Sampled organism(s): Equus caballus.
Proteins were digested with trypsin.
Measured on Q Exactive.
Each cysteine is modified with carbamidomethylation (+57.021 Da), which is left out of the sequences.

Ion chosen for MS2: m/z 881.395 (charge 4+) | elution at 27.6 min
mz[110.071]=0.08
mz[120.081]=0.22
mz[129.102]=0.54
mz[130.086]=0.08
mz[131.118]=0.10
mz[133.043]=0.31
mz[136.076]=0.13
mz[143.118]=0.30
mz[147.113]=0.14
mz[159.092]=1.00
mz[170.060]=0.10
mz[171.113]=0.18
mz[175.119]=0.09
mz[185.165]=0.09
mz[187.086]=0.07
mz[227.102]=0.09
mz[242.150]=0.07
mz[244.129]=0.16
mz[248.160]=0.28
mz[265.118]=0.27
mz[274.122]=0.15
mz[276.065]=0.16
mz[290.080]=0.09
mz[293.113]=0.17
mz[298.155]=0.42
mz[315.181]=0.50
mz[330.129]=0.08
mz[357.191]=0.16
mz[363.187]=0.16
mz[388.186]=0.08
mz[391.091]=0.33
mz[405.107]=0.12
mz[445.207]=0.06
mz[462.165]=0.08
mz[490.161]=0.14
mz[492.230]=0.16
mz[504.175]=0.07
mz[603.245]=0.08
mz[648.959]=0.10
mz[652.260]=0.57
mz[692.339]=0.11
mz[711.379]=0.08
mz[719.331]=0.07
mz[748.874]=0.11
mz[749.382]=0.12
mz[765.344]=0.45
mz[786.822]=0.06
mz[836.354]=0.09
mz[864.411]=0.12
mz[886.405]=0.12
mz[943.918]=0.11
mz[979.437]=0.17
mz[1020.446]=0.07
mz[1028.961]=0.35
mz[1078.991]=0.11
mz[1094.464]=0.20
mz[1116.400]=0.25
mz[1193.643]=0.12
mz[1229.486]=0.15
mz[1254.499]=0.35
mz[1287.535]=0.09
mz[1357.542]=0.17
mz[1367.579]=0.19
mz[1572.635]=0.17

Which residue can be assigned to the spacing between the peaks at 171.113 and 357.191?
They sit 186.078 apart, and that matches tryptophan (W) (residue mass 186.079).

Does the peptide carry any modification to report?
No, none.

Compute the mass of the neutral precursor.
Result 3521.551 Da; calc: (m/z − 1.00728) × 4.

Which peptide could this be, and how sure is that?
1. AVWKPEPCRVCICDNGNVLCDDVICEDTK	99%

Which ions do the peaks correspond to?
129.102 = y1-H2O, 130.086 = y1-NH3, 133.043 = imm. C(cam), 143.118 = a2, 147.113 = y1, 159.092 = imm. W, 171.113 = b2, 227.102 = internal PE, 248.160 = y2, 274.122 = internal CI, 276.065 = internal CD, 290.080 = internal CE, 315.181 = internal WK, 330.129 = internal DDV, 357.191 = b3, 363.187 = y3, 391.091 = internal CDD, 405.107 = internal CED, 490.161 = internal CDDV, 492.230 = y4, 504.175 = internal LCDD, 652.260 = y5, 692.339 = b11(2+), 711.379 = b6, 719.331 = b18(3+), 748.874 = b12(2+), 749.382 = b12(2+) 13C, 765.344 = y6, 864.411 = y7, 886.405 = b14(2+), 979.437 = y8, 1020.446 = b17-NH3(2+), 1028.961 = b17(2+), 1094.464 = y9, 1254.499 = y10, 1367.579 = y11

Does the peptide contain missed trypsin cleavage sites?
No cut occurred after R9, so the count is 1.